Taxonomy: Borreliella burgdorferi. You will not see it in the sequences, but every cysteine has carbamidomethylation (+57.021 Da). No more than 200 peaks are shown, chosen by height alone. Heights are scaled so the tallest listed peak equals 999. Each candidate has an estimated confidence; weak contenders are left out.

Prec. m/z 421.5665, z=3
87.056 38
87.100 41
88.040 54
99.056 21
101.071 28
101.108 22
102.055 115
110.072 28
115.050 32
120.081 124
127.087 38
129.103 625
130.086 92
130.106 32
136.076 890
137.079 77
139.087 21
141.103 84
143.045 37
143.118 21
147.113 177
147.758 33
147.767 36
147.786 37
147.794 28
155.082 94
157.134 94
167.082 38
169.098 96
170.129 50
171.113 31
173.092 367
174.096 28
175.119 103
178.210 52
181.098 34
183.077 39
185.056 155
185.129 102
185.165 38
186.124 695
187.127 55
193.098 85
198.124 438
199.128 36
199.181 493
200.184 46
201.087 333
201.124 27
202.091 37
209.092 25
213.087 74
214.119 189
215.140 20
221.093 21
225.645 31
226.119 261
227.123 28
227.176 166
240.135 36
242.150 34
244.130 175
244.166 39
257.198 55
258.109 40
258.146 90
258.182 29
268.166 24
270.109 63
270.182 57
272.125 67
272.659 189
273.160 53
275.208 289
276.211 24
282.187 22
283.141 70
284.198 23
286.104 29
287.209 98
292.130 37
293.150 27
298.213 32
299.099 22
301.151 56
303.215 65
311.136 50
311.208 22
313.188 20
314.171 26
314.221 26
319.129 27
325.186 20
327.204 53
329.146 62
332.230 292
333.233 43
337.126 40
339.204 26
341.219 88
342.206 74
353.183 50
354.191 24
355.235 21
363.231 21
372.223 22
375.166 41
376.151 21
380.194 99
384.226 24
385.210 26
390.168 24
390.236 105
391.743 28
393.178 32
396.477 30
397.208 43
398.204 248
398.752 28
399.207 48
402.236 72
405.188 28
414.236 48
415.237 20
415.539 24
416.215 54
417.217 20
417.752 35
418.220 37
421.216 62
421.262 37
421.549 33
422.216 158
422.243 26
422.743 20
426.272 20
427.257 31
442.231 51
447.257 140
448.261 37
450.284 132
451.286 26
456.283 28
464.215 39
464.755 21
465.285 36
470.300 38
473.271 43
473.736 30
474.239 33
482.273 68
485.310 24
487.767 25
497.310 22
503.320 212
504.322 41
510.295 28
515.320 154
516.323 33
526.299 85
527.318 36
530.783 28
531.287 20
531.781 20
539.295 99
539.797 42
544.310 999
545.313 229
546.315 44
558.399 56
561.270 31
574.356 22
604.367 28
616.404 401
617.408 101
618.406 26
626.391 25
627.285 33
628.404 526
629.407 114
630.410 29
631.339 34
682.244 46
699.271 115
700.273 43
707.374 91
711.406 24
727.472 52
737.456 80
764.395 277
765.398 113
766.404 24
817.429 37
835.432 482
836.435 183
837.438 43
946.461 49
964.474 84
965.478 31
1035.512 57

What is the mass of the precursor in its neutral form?
1261.678 Da, where the mass equals 3 times (m/z − 1.00728).

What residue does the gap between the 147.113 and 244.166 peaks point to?
Observed 97.053, residue mass 97.053, matched to proline (P).

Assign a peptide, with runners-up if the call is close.
- GKLEM(ox)SFLPPK | 0.99

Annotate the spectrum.
186.124: b2, 129.103: y1-H2O, 835.432: y7, 836.435: y7 13C, 147.113: y1, 120.081: immonium F, 102.055: immonium E, 539.295: y9++, 169.098: b2-NH3, 130.086: y1-NH3, 341.219: y3, 141.103: b3-H2O++, 964.474: y8, 187.127: b2 13C, 946.461: y8-H2O, 837.438: y7 13C2, 539.797: y9++ 13C, 244.166: y2, 817.429: y7-H2O, 418.220: y7++, 474.239: y8-NH3++, 130.106: y1-H2O 13C, 965.478: y8 13C, 171.113: y3++, 473.736: y8-H2O++, 530.783: y9-NH3++, 405.188: b7++, 282.187: b3-NH3, 101.108: immonium K, 531.781: y9-NH3++ 13C2, 531.287: y9-NH3++ 13C

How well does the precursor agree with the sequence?
Calc. m/z 421.5653, error +2.9 ppm.